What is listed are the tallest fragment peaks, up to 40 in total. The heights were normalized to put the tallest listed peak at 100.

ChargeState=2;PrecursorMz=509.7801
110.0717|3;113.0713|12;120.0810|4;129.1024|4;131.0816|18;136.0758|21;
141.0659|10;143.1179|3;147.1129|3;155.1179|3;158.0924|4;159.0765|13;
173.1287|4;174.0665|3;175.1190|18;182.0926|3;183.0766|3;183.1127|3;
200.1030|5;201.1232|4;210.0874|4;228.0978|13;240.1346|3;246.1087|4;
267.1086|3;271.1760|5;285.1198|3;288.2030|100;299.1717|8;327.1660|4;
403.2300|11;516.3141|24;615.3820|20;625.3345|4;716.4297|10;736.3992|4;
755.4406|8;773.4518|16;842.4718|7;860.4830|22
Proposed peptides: {"GTSGTVIDLR": "99%"}
Mods: none; Precursor error: +0.2 ppm; Bonds covered: 8 of 9; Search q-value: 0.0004; From protein: Piwi-like protein Siwi (LOC118265711, A0A2H1VJ96); Position in protein: 138-147; Organism: Spodoptera frugiperda
Identified fragments: 131.0816 (a2) | 141.0659 (b2-H2O) | 158.0924 (y1-NH3) | 159.0765 (b2) | 173.1287 (internal TV-CO) | 175.1190 (y1) | 183.1127 (internal TV-H2O) | 201.1232 (internal TV) | 228.0978 (b3-H2O) | 246.1087 (b3) | 271.1760 (y2-NH3) | 285.1198 (b4-H2O) | 288.2030 (y2) | 403.2300 (y3) | 516.3141 (y4) | 615.3820 (y5) | 716.4297 (y6) | 755.4406 (y7-H2O) | 773.4518 (y7) | 842.4718 (y8-H2O) | 860.4830 (y8)

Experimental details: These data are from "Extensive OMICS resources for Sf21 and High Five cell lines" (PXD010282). Species in the dataset: Spodoptera frugiperda and Trichoplusia ni. Sample conditions: strain: Sf21; material: cells; extract: tryptic peptides, high pH reversed-phase prefractionated; method: MaxQuant Andromeda peak list, HCD FTMS. For digestion, trypsin was used. Fragment peaks have been charge-reduced to 1+ wherever their charge could be determined.